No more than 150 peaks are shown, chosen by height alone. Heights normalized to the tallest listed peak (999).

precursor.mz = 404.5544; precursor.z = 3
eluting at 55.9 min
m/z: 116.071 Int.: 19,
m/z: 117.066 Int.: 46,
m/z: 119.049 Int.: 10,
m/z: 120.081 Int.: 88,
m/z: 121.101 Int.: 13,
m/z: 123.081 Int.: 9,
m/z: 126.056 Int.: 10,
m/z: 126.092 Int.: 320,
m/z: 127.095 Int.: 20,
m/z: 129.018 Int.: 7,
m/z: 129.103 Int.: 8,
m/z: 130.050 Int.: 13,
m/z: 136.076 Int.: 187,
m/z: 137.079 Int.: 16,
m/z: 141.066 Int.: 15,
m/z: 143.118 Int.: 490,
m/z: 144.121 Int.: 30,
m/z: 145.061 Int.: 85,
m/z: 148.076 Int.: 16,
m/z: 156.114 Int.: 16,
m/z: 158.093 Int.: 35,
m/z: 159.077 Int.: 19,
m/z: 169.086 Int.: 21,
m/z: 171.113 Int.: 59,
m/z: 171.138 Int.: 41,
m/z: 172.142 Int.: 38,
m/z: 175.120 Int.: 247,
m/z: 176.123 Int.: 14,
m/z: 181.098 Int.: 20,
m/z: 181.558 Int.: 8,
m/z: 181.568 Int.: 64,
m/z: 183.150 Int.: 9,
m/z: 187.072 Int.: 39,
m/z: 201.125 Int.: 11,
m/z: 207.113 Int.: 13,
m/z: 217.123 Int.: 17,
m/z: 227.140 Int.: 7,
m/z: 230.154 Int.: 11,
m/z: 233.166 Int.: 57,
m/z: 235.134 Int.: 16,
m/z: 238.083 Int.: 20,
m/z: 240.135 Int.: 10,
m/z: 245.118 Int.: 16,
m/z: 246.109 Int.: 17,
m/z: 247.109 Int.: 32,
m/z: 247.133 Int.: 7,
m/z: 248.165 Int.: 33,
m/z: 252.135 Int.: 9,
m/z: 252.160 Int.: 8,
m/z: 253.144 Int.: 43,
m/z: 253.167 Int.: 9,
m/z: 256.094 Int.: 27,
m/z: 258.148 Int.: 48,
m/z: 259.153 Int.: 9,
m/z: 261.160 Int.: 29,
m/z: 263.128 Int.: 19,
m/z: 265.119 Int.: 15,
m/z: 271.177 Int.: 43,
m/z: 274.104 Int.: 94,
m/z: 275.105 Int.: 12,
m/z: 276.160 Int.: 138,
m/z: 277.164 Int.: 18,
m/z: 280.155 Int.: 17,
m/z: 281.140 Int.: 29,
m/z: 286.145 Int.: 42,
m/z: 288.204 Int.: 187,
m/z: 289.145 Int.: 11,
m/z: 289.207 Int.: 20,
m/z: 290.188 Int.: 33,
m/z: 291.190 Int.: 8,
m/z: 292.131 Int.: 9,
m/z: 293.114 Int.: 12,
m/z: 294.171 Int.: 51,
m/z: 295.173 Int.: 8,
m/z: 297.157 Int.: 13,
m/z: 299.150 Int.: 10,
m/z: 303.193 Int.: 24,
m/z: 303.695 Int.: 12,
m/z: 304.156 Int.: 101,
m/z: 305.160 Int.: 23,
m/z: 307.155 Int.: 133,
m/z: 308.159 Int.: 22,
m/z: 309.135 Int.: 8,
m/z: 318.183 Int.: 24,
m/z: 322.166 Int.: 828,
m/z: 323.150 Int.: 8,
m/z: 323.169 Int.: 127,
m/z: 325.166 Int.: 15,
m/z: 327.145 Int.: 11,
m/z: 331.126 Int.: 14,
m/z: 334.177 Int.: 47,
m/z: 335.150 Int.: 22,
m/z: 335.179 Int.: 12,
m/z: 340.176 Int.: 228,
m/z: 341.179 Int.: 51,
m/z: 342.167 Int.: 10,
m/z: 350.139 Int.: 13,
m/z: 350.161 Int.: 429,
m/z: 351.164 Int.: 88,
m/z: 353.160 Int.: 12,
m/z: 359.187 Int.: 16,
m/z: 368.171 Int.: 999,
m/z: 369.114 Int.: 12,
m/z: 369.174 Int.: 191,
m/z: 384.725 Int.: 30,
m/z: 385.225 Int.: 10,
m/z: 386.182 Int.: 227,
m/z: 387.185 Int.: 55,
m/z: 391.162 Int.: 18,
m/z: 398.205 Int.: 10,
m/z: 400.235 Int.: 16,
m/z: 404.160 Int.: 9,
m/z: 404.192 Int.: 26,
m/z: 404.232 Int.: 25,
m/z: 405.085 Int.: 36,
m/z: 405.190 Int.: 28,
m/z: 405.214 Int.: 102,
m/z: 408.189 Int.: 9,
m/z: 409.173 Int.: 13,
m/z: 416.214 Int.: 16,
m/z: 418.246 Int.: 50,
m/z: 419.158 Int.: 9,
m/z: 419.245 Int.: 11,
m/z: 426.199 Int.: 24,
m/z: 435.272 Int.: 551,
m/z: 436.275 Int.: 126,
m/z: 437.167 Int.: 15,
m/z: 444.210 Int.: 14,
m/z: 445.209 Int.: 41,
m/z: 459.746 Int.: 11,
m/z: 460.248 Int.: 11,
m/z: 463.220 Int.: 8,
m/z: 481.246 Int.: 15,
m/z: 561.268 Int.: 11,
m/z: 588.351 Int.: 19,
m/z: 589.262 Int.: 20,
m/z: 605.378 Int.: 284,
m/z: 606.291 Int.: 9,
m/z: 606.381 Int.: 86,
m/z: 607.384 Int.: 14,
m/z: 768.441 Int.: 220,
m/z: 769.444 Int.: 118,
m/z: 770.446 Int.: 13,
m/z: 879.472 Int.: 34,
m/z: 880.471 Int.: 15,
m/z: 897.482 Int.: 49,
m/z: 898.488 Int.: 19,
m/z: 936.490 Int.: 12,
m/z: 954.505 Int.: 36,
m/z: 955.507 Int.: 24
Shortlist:
  GLSGEYK[+42.0106]FLR | 99%
PTMs: acetylation on K7 | Chemical formula: C56H86N14O16 | Calculated monoisotopic mass: 1210.6346 Da | Matched intensity: 42% | Bond coverage: 8 of 9 | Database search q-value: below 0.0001 | Residues the ladder does not order: G1-L2
Fragment annotation:
120.081: Imm-F
126.092: Imm-K(ac)-NH3
127.095: Imm-K(ac)-NH3 isotope
136.076: Imm-Y
137.079: Imm-Y isotope
143.118: a2
144.121: a2 isotope
158.093: y1-NH3
171.113: b2
175.120: y1
176.123: y1 isotope
240.135: b3-H2O
256.094: internal-SGE-H2O
258.148: b3
259.153: b3 isotope
271.177: y2-NH3
274.104: internal-SGE
275.105: internal-SGE isotope
288.204: y2
289.207: y2 isotope
297.157: b4-H2O
303.193: y4 2+
303.695: y4 2+ isotope
384.725: y5 2+
385.225: y5 2+ isotope
387.185: internal-LSGE
416.214: a5
418.246: y3-NH3
426.199: b5-H2O
435.272: y3
436.275: y3 isotope
437.167: internal-SGEY
444.210: b5
445.209: internal-EYK[+42.0106]-H2O
463.220: internal-EYK[+42.0106]
481.246: internal-YK[+42.0106]F
588.351: y4-NH3
589.262: b6-H2O
605.378: y4
606.381: y4 isotope
607.384: y4 2nd isotope
768.441: y5
769.444: y5 isotope
770.446: y5 2nd isotope
879.472: y6-H2O
880.471: y6-H2O isotope
897.482: y6
898.488: y6 isotope
936.490: y7-H2O
954.505: y7
955.507: y7 isotope

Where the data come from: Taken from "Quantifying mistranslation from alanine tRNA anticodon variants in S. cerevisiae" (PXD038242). Sample source (organism): Saccharomyces cerevisiae. Experimental condition: material: cells; medium: medium lacking leucine and uracil. Proteolysis was carried out with trypsin. Mass spectrometer: Orbitrap Eclipse. Fragmentation method: HCD.